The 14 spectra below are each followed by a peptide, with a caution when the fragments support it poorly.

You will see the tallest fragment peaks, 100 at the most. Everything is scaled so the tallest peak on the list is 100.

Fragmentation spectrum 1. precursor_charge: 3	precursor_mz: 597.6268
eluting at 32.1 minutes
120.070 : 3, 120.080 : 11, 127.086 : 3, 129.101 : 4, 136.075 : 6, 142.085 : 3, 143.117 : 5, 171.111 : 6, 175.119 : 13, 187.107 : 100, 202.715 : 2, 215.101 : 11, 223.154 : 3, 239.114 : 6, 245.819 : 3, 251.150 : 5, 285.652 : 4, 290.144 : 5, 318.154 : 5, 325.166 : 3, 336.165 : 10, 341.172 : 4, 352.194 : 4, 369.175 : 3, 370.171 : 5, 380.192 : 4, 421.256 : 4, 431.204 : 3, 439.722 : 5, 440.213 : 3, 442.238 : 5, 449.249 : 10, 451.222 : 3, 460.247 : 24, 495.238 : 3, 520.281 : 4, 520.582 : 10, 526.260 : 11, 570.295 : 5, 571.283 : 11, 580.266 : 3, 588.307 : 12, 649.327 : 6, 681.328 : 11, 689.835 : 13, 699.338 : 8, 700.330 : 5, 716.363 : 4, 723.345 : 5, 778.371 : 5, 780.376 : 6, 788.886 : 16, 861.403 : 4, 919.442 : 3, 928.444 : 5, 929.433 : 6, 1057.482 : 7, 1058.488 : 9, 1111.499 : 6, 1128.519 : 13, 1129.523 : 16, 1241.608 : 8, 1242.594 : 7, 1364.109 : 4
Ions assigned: {"a2": 187.11, "y4": 460.25, "y10 M+1": 1129.52, "y14²⁺": 788.89, "y1": 175.12, "y12²⁺": 689.84, "y10": 1128.52, "y5": 588.31, "y5-NH3": 571.28, "b2": 215.10, "y12-NH3²⁺": 681.33, "y14³⁺": 526.26, "internal PTH": 336.17, "internal PTHL": 449.25, "y9 M+1": 1058.49, "y11": 1241.61, "y6-NH3": 699.34, "y9": 1057.48, "y10-NH3": 1111.50, "internal TH": 239.11, "internal GL": 171.11, "internal PTHLAE": 649.33, "y14-NH3²⁺": 780.38, "y2": 290.14, "y8": 928.44, "internal HL": 251.15, "internal GL-CO": 143.12, "internal PTH-H2O": 318.15, "y5-H2O": 570.30, "y4-H2O": 442.24, "internal PTHLA": 520.28, "y6": 716.36, "internal THL": 352.19, "y5-H2O²⁺": 285.65, "internal HL-CO": 223.15}
Hits:
1) DVPTHLAEET(-h2o)QQGLDR (possible)
2) DVPTHLAEE(-h2o)TQQGLDR (unlikely)
3) DVPTHLAE(-h2o)ETQQGLDR (unlikely)

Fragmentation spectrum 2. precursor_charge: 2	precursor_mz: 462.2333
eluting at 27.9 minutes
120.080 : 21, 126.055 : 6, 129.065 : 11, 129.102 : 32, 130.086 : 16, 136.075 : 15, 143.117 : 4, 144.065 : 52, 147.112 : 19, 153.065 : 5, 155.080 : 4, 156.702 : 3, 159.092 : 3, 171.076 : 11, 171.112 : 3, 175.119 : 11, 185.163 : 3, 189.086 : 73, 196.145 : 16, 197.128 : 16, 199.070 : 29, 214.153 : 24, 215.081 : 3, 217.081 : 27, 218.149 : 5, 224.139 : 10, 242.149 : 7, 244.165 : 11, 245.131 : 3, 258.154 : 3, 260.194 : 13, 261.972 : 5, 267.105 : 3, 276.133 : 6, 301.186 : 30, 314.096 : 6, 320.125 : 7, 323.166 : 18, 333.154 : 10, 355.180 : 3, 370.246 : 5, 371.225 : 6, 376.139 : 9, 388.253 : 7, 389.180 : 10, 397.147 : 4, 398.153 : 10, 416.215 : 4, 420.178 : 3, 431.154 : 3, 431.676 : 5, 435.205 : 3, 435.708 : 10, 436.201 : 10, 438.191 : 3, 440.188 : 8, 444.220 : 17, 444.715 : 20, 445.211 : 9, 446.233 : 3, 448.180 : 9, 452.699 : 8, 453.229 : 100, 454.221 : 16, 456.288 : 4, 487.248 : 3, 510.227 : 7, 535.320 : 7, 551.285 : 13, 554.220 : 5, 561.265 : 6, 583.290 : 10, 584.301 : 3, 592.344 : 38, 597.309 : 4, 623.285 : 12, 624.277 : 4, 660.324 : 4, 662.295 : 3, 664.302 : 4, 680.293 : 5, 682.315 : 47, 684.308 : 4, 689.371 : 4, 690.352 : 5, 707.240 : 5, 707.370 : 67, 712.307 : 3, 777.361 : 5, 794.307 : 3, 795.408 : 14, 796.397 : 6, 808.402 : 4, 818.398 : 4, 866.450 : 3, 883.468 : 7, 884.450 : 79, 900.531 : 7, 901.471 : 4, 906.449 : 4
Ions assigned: {"precursor-H2O²⁺": 453.23, "y6": 682.32, "y1-H2O": 129.10, "y3": 301.19, "a2": 214.15, "y1": 147.11, "y1-NH3": 130.09, "y7": 795.41, "y5": 551.29, "b5": 623.29, "y2": 244.17, "b2-H2O": 224.14, "y6-NH3²⁺": 333.15, "b2": 242.15, "b6": 680.29, "b7": 777.36, "y6-H2O": 664.30, "y4": 438.19, "b6-H2O": 662.30, "y4-H2O": 420.18, "b3-H2O": 355.18}
Hits:
1) QLMLDGPK + a sodium ion in place of a proton (+21.982 Da) (site open) (probable)

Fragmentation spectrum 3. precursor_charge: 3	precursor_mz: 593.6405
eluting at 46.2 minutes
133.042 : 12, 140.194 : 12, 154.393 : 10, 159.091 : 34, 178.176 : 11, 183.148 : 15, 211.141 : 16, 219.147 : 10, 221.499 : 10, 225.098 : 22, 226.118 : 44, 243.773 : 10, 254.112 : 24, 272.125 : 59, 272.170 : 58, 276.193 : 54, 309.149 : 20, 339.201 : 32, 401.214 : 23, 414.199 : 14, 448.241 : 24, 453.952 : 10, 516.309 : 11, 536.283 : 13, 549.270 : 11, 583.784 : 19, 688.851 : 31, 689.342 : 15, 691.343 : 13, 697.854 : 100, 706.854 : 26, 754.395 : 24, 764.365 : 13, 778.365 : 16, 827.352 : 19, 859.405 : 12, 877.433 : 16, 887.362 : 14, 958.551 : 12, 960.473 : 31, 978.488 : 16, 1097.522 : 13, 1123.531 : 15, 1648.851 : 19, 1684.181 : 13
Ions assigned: no ion series assigned
Hits: none found

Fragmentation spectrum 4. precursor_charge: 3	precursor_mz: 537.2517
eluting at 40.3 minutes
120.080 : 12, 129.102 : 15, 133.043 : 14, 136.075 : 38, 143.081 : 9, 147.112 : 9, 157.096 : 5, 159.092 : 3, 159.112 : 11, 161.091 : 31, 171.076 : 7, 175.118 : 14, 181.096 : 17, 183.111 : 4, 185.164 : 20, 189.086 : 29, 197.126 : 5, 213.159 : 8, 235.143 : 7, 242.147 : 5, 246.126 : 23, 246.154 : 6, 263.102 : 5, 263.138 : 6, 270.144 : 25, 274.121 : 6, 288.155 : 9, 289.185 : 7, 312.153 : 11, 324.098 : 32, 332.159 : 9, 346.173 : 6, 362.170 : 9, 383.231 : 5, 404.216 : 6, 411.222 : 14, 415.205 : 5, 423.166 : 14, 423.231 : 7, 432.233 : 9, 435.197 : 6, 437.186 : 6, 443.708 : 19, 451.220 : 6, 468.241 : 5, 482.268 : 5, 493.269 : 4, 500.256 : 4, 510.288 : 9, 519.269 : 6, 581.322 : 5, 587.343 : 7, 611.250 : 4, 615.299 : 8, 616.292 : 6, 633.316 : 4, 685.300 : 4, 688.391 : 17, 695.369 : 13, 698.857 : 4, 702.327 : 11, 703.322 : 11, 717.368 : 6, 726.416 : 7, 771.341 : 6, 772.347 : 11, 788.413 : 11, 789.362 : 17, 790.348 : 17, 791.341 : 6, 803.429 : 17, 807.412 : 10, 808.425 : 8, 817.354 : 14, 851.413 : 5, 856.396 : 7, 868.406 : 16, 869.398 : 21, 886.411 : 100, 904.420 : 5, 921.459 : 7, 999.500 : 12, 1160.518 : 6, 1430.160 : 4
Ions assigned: {"y8": 886.41, "imm(Y)": 136.08, "internal YC(cam)": 324.10, "a2": 161.09, "b2": 189.09, "b3-H2O": 270.14, "internal C(cam)L-CO": 246.13, "y8-NH3": 869.40, "y8²⁺": 443.71, "y7": 789.36, "y8-H2O": 868.41, "y1": 175.12, "internal VYC(cam)": 423.17, "imm(C(cam))": 133.04, "y9": 999.50, "y6": 702.33, "y7-NH3": 772.35, "b3": 288.16, "y3": 432.23, "y5-H2O": 615.30, "internal VY-CO": 235.14, "b2-H2O": 171.08, "internal C(cam)L": 274.12, "y2": 246.15, "b4": 451.22, "b11-H2O": 1160.52, "internal VY": 263.14, "y7-H2O": 771.34, "y4": 519.27, "y8-NH3²⁺": 435.20, "internal YC(cam)L": 437.19, "y5-NH3": 616.29, "y3-NH3": 415.21, "y5": 633.32, "y6-NH3": 685.30, "b5": 611.25, "y9²⁺": 500.26, "imm(W)": 159.09}
Hits:
1) TSVYC(cam)LPSS(-h2o)NSWAR (likely)
2) TSVYC(cam)LPS(-h2o)SNSWAR (unlikely)

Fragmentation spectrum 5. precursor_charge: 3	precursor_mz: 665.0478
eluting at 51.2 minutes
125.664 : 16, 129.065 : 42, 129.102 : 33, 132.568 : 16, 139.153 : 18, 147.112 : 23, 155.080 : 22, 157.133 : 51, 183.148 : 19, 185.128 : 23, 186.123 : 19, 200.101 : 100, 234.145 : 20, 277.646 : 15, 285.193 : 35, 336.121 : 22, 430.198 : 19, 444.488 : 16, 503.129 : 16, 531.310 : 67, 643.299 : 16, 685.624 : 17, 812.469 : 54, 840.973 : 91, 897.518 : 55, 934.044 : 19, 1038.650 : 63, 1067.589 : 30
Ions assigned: {"b3": 200.10, "y17²⁺": 840.97, "y5": 531.31, "y10": 1038.65, "y18²⁺": 897.52, "y16²⁺": 812.47, "internal AI-CO": 157.13, "b2": 129.07, "y1-H2O": 129.10, "internal AI": 185.13, "y1": 147.11, "y2": 234.15, "internal GK": 186.12}
Hits:
1) GAAIGN(deam)DGLGKPIIALPSISK (likely)

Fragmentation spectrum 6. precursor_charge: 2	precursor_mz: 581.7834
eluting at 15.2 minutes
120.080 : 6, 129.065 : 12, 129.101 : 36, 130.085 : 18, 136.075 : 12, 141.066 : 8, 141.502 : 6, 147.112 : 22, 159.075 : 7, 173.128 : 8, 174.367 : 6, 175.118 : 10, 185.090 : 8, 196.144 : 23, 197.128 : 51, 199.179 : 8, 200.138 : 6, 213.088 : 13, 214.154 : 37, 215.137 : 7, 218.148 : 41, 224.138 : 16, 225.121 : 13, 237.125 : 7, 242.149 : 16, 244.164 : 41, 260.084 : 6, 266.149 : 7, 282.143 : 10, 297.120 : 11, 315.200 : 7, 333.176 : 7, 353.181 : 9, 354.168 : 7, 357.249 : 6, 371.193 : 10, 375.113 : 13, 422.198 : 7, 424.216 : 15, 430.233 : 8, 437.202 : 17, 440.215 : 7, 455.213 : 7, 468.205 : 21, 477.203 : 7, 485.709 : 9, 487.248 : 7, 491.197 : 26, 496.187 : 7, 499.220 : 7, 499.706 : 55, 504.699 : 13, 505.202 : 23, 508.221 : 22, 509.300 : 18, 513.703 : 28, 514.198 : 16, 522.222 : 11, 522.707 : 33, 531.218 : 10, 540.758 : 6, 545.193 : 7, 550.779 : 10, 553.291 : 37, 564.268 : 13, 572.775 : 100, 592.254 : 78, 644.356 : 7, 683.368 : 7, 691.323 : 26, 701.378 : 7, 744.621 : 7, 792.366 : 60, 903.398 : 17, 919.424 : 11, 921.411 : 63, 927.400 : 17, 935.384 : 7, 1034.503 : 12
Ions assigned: {"precursor-H2O²⁺": 572.78, "y5": 592.25, "y8": 921.41, "y7": 792.37, "y2": 218.15, "a2": 214.15, "b5-H2O": 553.29, "y1-H2O": 129.10, "y6": 691.32, "y1": 147.11, "y1-NH3": 130.09, "y8-H2O": 903.40, "b8-H2O": 927.40, "b2-H2O": 224.14, "b2": 242.15, "b2-NH3": 225.12, "internal SD(cam)D": 375.11, "y9": 1034.50, "b3": 371.19, "b3-H2O": 353.18, "b4-NH3": 455.21, "b3-NH3": 354.17, "y3": 333.18, "y2-H2O": 200.14}
Hits:
1) QLETVSD(cam)DAK (likely)

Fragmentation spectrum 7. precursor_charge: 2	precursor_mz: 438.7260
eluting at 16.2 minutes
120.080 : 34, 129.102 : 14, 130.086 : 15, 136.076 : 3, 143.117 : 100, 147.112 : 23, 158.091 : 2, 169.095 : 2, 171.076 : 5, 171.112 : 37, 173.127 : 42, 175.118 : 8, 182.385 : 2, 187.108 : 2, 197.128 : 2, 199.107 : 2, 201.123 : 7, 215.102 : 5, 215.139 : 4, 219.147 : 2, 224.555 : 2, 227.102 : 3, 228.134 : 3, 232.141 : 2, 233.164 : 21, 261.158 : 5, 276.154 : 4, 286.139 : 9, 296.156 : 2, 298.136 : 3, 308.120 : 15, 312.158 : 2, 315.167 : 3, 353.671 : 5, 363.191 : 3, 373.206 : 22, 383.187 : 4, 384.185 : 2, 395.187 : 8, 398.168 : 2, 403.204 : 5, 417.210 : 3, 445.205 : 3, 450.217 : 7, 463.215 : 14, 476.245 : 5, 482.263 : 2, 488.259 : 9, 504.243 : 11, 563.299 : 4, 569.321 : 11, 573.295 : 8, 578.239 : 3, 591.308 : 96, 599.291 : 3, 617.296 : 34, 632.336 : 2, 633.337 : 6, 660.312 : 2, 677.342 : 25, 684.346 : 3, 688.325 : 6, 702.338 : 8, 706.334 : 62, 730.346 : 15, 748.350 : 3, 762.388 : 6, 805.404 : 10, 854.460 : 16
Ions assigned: {"a2": 143.12, "y5": 591.31, "y6": 706.33, "b2": 171.11, "y1": 147.11, "y1-NH3": 130.09, "y1-H2O": 129.10, "y7": 805.40, "b3": 286.14, "y5-H2O": 573.30, "y3": 395.19, "y6-H2O": 688.33, "y4-H2O": 476.25, "y7²⁺": 403.20, "internal VD": 215.10, "y6²⁺": 353.67, "b4": 383.19, "internal PVPE(na)": 445.21, "y2": 298.14, "internal PV": 197.13, "internal VD-CO": 187.11, "y5²⁺": 296.16, "b5": 482.26}
Hits:
1) AVDPVPEK with a sodium ion in place of a proton (+21.982 Da); the site is not settled (probable)

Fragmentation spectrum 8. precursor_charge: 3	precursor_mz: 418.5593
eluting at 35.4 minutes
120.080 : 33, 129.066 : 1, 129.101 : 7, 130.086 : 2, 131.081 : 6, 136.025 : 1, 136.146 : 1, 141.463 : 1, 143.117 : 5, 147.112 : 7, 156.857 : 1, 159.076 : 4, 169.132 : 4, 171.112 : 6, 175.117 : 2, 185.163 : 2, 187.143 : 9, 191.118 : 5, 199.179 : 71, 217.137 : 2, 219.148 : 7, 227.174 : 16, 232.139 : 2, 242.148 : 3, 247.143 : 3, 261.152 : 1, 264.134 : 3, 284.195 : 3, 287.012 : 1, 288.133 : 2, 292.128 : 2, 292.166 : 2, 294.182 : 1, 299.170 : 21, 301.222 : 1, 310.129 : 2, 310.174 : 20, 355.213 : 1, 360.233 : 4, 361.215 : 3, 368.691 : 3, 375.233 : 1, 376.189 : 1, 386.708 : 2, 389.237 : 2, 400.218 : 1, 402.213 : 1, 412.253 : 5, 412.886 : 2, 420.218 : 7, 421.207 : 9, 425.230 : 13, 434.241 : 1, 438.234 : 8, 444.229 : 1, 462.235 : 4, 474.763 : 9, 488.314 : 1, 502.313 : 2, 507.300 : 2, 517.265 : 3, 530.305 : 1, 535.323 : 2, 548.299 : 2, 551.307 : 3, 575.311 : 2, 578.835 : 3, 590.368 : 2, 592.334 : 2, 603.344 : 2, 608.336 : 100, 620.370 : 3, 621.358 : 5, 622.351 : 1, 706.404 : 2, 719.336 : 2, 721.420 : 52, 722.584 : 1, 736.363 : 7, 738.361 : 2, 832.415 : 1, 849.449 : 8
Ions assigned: {"imm(F)": 120.08, "y6²⁺": 425.23, "y7²⁺": 474.76, "y6": 849.45, "y5": 736.36, "a2": 131.08, "b2": 159.08, "y2": 360.23, "y5²⁺": 368.69, "y3": 507.30, "b3-H2O": 288.13, "y8²⁺": 548.30, "y5-NH3": 719.34, "y1": 175.12, "precursor-NH3³⁺": 412.89, "y6-NH3": 832.42}
Hits:
1) GTFVLDNFK(cam)R (likely)

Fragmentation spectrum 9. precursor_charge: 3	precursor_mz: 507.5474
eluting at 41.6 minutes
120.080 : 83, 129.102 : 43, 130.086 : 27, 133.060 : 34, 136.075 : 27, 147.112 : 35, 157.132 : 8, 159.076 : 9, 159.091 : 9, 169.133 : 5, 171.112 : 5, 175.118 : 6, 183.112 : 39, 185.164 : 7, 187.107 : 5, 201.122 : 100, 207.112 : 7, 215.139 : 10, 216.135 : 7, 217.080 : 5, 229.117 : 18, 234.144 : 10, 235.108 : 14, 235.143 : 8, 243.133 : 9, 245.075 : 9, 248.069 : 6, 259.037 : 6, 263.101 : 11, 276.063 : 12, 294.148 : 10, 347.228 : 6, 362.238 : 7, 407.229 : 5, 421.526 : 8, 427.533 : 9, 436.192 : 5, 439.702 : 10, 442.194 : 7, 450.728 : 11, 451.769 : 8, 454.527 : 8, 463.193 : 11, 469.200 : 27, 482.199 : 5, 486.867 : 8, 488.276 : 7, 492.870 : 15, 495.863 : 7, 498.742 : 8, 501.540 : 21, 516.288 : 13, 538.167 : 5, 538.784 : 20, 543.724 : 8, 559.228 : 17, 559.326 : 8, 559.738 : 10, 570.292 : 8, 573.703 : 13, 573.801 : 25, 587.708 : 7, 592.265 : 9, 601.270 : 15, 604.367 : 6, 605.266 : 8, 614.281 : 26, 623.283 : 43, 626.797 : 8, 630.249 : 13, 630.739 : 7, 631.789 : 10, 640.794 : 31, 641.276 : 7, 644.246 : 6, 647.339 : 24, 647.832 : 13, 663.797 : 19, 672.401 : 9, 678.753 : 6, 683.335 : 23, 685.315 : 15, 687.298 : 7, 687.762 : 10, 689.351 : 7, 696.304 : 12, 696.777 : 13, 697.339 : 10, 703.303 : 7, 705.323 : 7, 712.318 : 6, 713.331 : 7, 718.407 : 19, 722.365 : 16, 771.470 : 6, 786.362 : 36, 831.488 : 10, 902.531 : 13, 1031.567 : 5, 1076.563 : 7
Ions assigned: {"imm(F)": 120.08, "y1-H2O": 129.10, "y11²⁺": 623.28, "y1": 147.11, "y1-NH3": 130.09, "y12³⁺": 469.20, "y11-H2O²⁺": 614.28, "precursor-H2O³⁺": 501.54, "b2": 276.06, "y4-NH3²⁺": 215.14, "y2": 234.14, "y2-H2O": 216.14, "y12²⁺": 703.30, "a2": 248.07, "y3": 347.23}
Hits:
1) DC(cam)SEEPTFAVLSK + a calcium ion in place of two protons (+37.947 Da) (site open) (possible)

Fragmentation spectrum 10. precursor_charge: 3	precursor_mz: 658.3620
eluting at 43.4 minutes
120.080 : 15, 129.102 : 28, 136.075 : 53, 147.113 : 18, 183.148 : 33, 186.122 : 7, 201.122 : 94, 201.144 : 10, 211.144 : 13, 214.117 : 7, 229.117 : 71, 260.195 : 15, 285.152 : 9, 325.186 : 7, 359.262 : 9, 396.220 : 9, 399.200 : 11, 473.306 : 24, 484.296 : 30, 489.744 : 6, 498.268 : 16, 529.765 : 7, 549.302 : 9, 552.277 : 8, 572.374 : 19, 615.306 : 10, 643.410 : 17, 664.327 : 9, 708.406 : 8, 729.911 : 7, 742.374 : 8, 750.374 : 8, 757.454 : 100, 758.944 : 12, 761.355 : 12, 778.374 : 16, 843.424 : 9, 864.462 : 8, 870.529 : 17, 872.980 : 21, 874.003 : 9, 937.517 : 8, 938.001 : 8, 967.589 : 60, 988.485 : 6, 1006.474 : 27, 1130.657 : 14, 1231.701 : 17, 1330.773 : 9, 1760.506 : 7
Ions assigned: {"y7": 757.45, "a2": 201.12, "b2": 229.12, "y9": 967.59, "imm(Y)": 136.08, "internal PI-CO": 183.15, "y9²⁺": 484.30, "y1-H2O": 129.10, "b9": 1006.47, "y4": 473.31, "y16²⁺": 872.98, "y5": 572.37, "y1": 147.11, "y6": 643.41, "y11": 1231.70, "y8": 870.53, "y2": 260.20, "y10": 1130.66, "internal PI": 211.14, "internal NAVN": 399.20, "y3": 359.26, "b8": 843.42, "internal NAV": 285.15, "y12": 1330.77, "internal PINA": 396.22, "y17²⁺": 937.52, "y16-NH3²⁺": 864.46, "b7": 742.37, "b10²⁺": 552.28, "internal GK": 186.12, "internal PIN": 325.19, "internal VN": 214.12, "b9-H2O": 988.49}
Hits:
1) VENN(deam)GKVTYPINAVNVLK (likely)
2) VEN(deam)NGKVTYPINAVNVLK (unlikely)

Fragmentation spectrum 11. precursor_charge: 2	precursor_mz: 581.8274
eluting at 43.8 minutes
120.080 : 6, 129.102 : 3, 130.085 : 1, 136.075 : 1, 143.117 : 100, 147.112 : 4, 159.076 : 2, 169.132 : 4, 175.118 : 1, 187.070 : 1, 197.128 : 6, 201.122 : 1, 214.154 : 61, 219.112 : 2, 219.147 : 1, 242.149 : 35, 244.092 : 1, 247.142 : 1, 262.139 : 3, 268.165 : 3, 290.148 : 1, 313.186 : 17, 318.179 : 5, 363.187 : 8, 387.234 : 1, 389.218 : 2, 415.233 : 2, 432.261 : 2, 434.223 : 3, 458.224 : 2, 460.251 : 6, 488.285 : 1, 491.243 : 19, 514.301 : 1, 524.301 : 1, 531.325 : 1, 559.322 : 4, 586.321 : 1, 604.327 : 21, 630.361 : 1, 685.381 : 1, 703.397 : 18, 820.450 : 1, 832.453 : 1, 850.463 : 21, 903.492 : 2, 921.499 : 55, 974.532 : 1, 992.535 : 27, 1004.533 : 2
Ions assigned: {"a1": 143.12, "a2": 214.15, "y9": 921.50, "b2": 242.15, "y10": 992.54, "y6": 604.33, "y8": 850.46, "y5": 491.24, "y7": 703.40, "b3": 313.19, "y3": 363.19, "imm(F)": 120.08, "b4": 460.25, "internal AFV": 318.18, "b5": 559.32, "y1": 147.11, "y4": 434.22, "y1-H2O": 129.10, "y2": 262.14, "internal AF": 219.11, "internal AAFV": 389.22, "y9-H2O": 903.49, "a4": 432.26, "y6-H2O": 586.32, "internal AAF": 290.15, "a5": 531.33, "internal FV-CO": 219.15, "y8-H2O": 832.45, "internal FV": 247.14, "y7-H2O": 685.38, "y1-NH3": 130.09, "y10-H2O": 974.53}
Hits:
1) (cam)-LAAFVLGATDK (likely)

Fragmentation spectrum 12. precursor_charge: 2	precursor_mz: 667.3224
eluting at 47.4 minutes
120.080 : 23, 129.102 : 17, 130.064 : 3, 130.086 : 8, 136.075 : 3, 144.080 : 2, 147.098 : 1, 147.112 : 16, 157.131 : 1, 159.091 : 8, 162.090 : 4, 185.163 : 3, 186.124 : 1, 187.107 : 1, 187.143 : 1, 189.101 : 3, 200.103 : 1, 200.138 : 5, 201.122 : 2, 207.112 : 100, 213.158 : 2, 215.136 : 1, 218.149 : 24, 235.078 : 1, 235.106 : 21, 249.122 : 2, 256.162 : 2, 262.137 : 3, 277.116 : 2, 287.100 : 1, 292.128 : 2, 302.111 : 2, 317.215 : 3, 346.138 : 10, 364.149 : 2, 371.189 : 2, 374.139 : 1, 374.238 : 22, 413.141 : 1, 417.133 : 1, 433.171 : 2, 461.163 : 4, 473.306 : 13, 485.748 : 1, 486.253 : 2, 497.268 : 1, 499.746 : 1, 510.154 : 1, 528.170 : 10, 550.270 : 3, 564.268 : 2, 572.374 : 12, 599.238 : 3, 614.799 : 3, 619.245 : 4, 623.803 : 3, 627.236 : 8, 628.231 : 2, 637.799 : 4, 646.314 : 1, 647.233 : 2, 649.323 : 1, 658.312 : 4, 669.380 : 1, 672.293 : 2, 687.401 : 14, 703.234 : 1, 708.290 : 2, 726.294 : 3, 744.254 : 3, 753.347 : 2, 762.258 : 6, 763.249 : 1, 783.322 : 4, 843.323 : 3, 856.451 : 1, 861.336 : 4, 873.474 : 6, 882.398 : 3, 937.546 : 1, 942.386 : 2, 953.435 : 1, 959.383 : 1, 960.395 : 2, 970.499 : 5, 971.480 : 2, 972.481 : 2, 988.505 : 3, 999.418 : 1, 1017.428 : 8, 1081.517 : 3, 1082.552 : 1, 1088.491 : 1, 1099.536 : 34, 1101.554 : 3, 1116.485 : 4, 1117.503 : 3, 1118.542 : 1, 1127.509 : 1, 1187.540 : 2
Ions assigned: {"a2": 207.11, "y10": 1099.54, "y2": 218.15, "imm(F)": 120.08, "y4": 374.24, "b2": 235.11, "y1-H2O": 129.10, "y1": 147.11, "y7": 687.40, "y5": 473.31, "y6": 572.37, "internal ED(-h2o)WD": 528.17, "b3-H2O": 346.14, "y1-NH3": 130.09, "b9": 1017.43, "imm(W)": 159.09, "y8": 873.47, "b6": 762.26, "y2-H2O": 200.14, "y9": 970.50, "b7": 861.34, "a5": 619.25, "b10": 1116.49, "b4": 461.16, "precursor-H2O²⁺": 658.31, "b7-H2O": 843.32, "y3": 317.22, "y10-H2O": 1081.52, "y11²⁺": 623.80, "b6-H2O": 744.25, "y10²⁺": 550.27, "y11-H2O²⁺": 614.80, "b8": 960.40, "b11": 1187.54, "y2-NH3": 201.12, "b8-H2O": 942.39, "internal VVG": 256.16, "internal DVVG": 371.19, "b5": 647.23, "internal WD": 302.11, "internal FE": 277.12, "a4": 433.17, "b3": 364.15, "internal FE-CO": 249.12, "b9-H2O": 999.42, "a10": 1088.49, "internal ED(-h2o)W": 413.14, "y8-NH3": 856.45, "y9²⁺": 485.75, "y7-H2O": 669.38}
Hits:
1) SFED(-h2o)WDVVGVAK (likely)
2) SFE(-h2o)DWDVVGVAK (unlikely)

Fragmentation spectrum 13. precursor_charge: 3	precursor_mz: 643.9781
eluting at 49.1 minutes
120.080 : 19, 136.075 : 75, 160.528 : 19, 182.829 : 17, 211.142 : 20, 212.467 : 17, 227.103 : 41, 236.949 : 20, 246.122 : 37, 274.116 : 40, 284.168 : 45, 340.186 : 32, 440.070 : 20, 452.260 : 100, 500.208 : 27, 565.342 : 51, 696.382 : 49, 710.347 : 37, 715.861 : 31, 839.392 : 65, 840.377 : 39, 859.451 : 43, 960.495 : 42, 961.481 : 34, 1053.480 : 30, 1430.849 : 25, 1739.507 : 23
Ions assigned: {"y4": 452.26, "imm(Y)": 136.08, "b7": 839.39, "y5": 565.34, "y6": 696.38, "y2": 284.17, "y7": 859.45, "y8": 960.50, "b2-H2O": 274.12, "b6": 710.35, "y6-NH3²⁺": 340.19, "y12²⁺": 715.86, "b9-H2O": 1053.48, "b4": 500.21, "internal PI": 211.14}
Hits:
1) QYPE(-h2o)PIEMTYMLPAHK (likely)

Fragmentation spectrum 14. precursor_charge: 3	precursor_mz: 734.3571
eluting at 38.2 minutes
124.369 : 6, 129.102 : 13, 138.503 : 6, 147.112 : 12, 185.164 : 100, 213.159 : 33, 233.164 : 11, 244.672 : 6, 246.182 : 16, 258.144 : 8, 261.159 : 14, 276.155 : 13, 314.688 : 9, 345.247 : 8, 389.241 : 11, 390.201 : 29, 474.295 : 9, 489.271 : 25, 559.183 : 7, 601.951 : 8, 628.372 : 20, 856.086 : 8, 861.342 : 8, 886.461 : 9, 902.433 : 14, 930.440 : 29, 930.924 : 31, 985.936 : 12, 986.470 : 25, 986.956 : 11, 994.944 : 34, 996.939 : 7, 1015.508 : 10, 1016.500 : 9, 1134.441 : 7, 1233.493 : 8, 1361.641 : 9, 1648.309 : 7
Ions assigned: {"a2": 185.16, "y18²⁺": 994.94, "b2": 213.16, "y17²⁺": 930.44, "y7²⁺": 390.20, "y6": 628.37, "y2": 276.16, "y1-H2O": 129.10, "y1": 147.11, "y18-H2O²⁺": 985.94, "y3": 389.24, "y12": 1361.64, "y6²⁺": 314.69, "y2-H2O": 258.14}
Hits:
1) VIEGPTDQPNIEEEPAALEK + a sodium ion in place of a proton (+21.982 Da) (site open) (possible)

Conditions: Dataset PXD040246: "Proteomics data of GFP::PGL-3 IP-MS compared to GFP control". Material from Caenorhabditis elegans was analysed. Experimental condition: material: embryos; treatment: heat stress (26 °C); extract: GFP-Trap immunoprecipitation. Proteolytic enzyme: trypsin. Acquisition details: instrument Orbitrap Exploris 480, fragmentation HCD.